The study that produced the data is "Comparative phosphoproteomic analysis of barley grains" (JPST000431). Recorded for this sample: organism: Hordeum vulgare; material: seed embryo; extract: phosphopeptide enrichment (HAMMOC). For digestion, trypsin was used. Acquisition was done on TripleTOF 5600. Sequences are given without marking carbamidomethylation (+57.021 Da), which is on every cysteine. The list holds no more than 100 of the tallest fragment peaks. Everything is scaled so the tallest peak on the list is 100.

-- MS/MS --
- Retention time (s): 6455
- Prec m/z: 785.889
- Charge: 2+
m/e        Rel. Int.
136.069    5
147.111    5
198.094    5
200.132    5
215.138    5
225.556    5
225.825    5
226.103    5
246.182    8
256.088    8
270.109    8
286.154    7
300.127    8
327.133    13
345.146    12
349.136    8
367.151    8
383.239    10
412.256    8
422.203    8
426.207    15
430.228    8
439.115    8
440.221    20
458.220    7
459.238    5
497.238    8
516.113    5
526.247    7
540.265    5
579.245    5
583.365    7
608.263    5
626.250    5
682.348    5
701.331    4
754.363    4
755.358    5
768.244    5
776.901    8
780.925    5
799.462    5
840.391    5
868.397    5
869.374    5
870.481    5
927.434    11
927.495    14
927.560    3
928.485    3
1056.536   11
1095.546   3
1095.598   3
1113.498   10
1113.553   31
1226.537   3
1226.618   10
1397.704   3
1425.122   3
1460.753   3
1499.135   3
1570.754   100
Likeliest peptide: GDATLGEGASESLHVK
Confidence: secure, 99%
Backbone bonds with an ion: 9 of 15
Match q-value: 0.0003
Precursor neutral mass: 1569.763 Da
Peak labels:
y11 1113.553
b5-H2O 440.221
y9 927.495
b4-H2O 327.133
b4 345.146
y10 1056.536
y3 383.239
y12 1226.618
y2 246.182
a5 430.228
b6-H2O 497.238
y5 583.365
b5 458.220
y1 147.111
y8 870.481
y11-H2O 1095.546